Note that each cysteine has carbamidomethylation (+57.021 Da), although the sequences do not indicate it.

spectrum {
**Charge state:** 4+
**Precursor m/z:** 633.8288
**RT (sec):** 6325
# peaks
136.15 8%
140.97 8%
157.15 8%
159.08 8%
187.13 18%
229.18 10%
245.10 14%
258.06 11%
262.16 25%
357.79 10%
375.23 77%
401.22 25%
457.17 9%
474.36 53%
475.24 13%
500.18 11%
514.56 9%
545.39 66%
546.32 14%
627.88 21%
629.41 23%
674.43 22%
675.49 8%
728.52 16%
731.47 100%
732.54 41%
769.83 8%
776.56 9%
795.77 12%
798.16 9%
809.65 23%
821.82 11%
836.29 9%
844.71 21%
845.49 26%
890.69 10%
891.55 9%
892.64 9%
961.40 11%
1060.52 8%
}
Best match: VGDEVEVYVDRIENALGEAVISR, probability 0.99
Formula: C109H178N30O39 | Calculated monoisotopic mass: 2531.2867 Da | Precursor mass error: -0.3 ppm | Bonds covered: 12 of 22 | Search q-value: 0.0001 | Source protein: 30S ribosomal protein S1 (rpsA, A0A1S1P200) | Position in protein: 74-96 | Residues the ladder does not order: V1-G2, D3-E4, E6-V7, V9-N14, A15-L16, S22-R23
Peak annotations: Y immonium 136.15, b2 157.15, y2 262.16, y3 375.23, b4 401.22, y4 474.36, y4 isotope 475.24, b5 500.18, y5 545.39, y5 isotope 546.32, y6 674.43, y6 isotope 675.49, b7 728.52, y7 731.47, y7 isotope 732.54, b14++ 809.65, y15++ 821.82

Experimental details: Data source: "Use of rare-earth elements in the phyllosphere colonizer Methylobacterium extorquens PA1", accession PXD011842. Sampled organism(s): Methylorubrum extorquens PA1. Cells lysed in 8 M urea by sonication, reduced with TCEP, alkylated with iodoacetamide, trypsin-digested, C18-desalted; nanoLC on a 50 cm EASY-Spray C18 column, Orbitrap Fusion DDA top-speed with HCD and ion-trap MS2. Sample details: strain: PA1; material: bacterial cells; setting: in planta (Arabidopsis thaliana phyllosphere). Protease used: trypsin. Spectra were recorded on Orbitrap Fusion using HCD fragmentation. Fragment m/z values are accurate only to about 0.5.